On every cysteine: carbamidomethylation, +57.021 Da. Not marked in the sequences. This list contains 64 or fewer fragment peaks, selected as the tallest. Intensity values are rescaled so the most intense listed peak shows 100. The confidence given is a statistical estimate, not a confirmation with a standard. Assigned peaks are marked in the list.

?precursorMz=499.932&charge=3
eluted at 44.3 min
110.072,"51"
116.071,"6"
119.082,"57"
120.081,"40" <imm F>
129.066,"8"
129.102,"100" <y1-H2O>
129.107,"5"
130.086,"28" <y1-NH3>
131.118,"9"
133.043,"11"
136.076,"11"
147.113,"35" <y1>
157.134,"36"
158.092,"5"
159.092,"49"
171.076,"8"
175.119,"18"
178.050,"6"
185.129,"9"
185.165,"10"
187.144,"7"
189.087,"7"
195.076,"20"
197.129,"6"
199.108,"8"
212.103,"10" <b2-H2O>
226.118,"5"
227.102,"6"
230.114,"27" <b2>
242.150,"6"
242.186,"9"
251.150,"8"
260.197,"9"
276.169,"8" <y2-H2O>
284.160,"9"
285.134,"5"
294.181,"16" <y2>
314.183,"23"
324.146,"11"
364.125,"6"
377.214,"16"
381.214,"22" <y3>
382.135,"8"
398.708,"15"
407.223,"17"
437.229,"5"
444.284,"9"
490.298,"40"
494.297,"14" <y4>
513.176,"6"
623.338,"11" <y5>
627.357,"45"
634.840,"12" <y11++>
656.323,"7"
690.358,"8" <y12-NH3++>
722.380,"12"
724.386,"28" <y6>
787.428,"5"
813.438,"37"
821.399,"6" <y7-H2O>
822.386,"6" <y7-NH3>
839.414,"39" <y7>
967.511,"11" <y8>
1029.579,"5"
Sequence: TQSTIKN[+0.9840]TELSFK
Match probability: 99%
Formula: C65H108N16O24; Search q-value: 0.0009

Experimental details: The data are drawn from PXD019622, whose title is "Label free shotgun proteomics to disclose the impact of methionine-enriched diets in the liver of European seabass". The sample was sourced from Dicentrarchus labrax. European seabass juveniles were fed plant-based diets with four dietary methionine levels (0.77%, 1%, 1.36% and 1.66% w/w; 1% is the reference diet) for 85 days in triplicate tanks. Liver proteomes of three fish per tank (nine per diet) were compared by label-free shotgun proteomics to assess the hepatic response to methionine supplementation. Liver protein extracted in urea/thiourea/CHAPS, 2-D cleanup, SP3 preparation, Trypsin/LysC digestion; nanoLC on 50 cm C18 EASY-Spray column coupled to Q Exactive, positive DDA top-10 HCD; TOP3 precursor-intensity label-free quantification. Recorded for this sample: material: liver; time: 85 days of feeding. Protease: trypsin. Run on Q Exactive.